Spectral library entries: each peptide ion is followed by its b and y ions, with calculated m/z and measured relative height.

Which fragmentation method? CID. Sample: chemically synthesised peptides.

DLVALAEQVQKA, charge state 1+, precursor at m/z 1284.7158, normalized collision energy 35
[
399.224=63 [b4]
445.277=36 [y4]
512.308=180 [b5]
573.336=112 [y5]
583.345=267 [b6]
702.378=120 [y6]
712.388=411 [b7]
773.415=177 [y7]
840.446=437 [b8]
886.499=115 [y8]
939.515=999 [b9]
957.536=207 [y9]
1056.605=71 [y10]
1067.573=128 [b10]
1169.689=327 [y11]
1195.668=117 [b11]
]

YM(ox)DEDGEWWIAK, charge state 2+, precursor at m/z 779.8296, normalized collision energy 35
[
218.150=3 [y2]
311.106=155 [b2]
331.234=100 [y3]
426.133=40 [b3]
445.232=3 [y7²⁺]
517.313=215 [y4]
555.176=90 [b4]
567.267=13 [y9²⁺]
624.780=17 [y10²⁺]
670.202=190 [b5]
698.298=156 [y11²⁺]
703.393=198 [y5]
727.224=20 [b6]
832.435=54 [y6]
856.267=81 [b7]
889.457=300 [y7]
1004.484=323 [y8]
1042.346=111 [b8]
1133.526=109 [y9]
1228.425=106 [b9]
1248.553=999 [y10]
1341.509=170 [b10]
1395.589=17 [y11]
1412.546=98 [b11]
]

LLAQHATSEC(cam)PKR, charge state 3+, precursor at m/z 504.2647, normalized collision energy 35
[
152.111=1 [y2²⁺]
175.119=31 [y1]
227.175=110 [b2]
280.652=66 [y4²⁺]
282.169=5 [b5²⁺]
298.213=22 [b3]
303.214=11 [y2]
317.687=6 [b6²⁺]
345.174=9 [y5²⁺]
368.211=11 [b7²⁺]
388.690=42 [y6²⁺]
400.267=59 [y3]
426.271=41 [b4]
439.213=47 [y7²⁺]
474.732=206 [y8²⁺]
476.248=43 [b9²⁺]
543.261=242 [y9²⁺]
556.264=21 [b10²⁺]
560.297=49 [y4]
563.330=36 [b5]
604.790=12 [b11²⁺]
607.291=117 [y10²⁺]
634.367=65 [b6]
642.809=999 [y11²⁺]
668.838=24 [b12²⁺]
689.340=21 [y5]
699.351=219 [y12²⁺]
735.415=13 [b7]
776.372=19 [y6]
822.447=7 [b8]
877.420=33 [y7]
948.457=20 [y8]
951.489=21 [b9]
1085.516=6 [y9]
1111.520=11 [b10]
]

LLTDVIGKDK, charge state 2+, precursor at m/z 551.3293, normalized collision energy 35
[
227.175=155 [b2]
262.140=60 [y2]
328.223=53 [b3]
330.208=24 [y6²⁺]
390.235=24 [y3]
420.763=31 [b8²⁺]
438.245=553 [y8²⁺]
443.250=74 [b4]
447.256=270 [y4]
478.277=14 [b9²⁺]
494.787=795 [y9²⁺]
542.318=863 [b5]
560.340=219 [y5]
655.403=57 [b6]
659.409=206 [y6]
712.424=19 [b7]
774.436=229 [y7]
840.519=31 [b8]
875.483=999 [y8]
955.546=114 [b9]
988.567=94 [y9]
]

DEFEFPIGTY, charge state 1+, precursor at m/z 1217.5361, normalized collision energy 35
[
340.150=1 [y3]
392.145=15 [b3]
453.234=2 [y4]
521.188=32 [b4]
550.287=999 [y5]
668.256=107 [b5]
697.356=253 [y6]
765.309=65 [b6]
826.398=51 [y7]
878.393=301 [b7]
935.415=189 [b8]
973.467=57 [y8]
1036.462=677 [b9]
1102.509=2 [y9]
]

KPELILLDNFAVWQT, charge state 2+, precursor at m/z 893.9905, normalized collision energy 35
[
248.124=1 [y2]
355.198=9 [b3]
404.271=2 [b7²⁺]
434.203=211 [y3]
468.282=35 [b4]
518.805=1 [b9²⁺]
533.272=28 [y4]
581.366=165 [b5]
592.340=2 [b10²⁺]
604.309=23 [y5]
627.858=9 [b11²⁺]
677.392=25 [b12²⁺]
694.450=139 [b6]
751.377=23 [y6]
770.432=85 [b13²⁺]
807.534=244 [b7]
834.461=201 [b14²⁺]
865.420=42 [y7]
922.561=120 [b8]
980.447=61 [y8]
1036.604=49 [b9]
1093.531=62 [y9]
1183.672=121 [b10]
1206.615=78 [y10]
1254.709=223 [b11]
1319.699=17 [y11]
1353.778=999 [b12]
1432.783=4 [y12]
1539.857=349 [b13]
1561.826=4 [y13]
1658.879=1 [y14]
1667.916=1 [b14]
]